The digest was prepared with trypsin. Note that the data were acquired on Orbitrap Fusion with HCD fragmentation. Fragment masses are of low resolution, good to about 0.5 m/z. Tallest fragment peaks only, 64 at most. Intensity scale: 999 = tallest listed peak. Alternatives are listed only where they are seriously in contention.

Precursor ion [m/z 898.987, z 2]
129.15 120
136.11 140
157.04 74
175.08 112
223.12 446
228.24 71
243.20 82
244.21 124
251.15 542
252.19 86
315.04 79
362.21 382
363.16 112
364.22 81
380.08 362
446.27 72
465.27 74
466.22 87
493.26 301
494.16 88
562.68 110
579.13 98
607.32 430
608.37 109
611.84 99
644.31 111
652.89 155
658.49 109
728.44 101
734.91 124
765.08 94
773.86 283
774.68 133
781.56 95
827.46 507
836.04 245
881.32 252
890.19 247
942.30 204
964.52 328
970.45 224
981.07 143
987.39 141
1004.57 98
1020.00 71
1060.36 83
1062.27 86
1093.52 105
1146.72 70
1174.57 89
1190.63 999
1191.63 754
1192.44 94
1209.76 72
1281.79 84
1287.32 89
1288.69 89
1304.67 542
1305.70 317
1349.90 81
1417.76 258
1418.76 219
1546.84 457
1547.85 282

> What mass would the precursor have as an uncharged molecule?
The value is 1795.959 Da, the product of (m/z − 1.00728) and 2.

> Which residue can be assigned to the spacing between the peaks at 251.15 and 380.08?
The two peaks differ by 128.93; this matches glutamate (E), residue mass 129.04.

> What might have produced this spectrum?
HLEINPEHPIVETLR (confidence 99%)

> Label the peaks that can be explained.
y10 (1190.63); y10 13C (1191.63); y11 (1304.67); b2 (251.15); y7 (827.46); y13 (1546.84); a2 (223.12); b5 (607.32); b3-H2O (362.21); b3 (380.08); y8 (964.52); y11 13C (1305.70); b4 (493.26); y13(2+) (773.86); y13 13C (1547.85); y12 (1417.76); precursor-H2O(2+) (890.19); b8 (970.45); y12 13C (1418.76); y11(2+) (652.89); y1 (175.08); b3-H2O 13C (363.16); b5 13C (608.37); y9 (1093.52); y13-H2O(2+) (765.08); b4 13C (494.16); a4 (465.27); y1-H2O (157.04)

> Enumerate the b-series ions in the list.
b2, b3, b4, b5 and b8.